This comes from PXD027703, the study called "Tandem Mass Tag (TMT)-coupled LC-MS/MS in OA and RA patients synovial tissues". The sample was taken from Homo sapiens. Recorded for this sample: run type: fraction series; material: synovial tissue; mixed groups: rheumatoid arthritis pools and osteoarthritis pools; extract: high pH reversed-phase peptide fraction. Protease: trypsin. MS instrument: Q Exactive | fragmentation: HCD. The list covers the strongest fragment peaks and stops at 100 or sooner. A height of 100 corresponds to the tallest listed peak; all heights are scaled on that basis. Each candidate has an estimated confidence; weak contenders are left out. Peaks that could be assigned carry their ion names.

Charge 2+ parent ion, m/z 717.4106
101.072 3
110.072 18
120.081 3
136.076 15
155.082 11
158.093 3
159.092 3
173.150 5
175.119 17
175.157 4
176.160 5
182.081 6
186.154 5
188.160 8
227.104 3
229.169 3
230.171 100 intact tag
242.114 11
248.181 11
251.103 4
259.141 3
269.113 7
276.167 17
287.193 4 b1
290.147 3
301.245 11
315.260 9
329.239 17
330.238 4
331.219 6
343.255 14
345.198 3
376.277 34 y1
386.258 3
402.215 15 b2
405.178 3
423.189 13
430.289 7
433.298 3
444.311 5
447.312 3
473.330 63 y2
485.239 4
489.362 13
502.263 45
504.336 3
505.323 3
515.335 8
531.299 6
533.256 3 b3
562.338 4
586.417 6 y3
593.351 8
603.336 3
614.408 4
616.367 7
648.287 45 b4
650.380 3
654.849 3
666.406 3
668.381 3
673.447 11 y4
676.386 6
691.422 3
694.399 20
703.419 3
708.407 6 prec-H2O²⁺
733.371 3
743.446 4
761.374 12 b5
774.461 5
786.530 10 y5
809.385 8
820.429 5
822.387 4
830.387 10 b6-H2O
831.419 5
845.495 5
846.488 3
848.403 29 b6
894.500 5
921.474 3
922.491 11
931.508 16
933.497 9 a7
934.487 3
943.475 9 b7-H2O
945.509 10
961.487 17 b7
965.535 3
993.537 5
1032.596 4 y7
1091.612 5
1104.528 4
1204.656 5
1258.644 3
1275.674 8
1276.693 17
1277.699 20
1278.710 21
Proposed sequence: (tmt)-GDMDISLPK(tmt)
Confidence in the match: almost certain
Alternatives: nothing close
Mods: a TMT 6/10/11-plex tag on the N-terminus and a TMT 6/10/11-plex tag on K9
Formula: C57[13C]8H110N12[15N]2O19S
Calculated mass: 1432.8001 Da
Backbone bonds with an ion: 8 of 8
Protein's organism: Homo sapiens
Order not shown by the fragments: none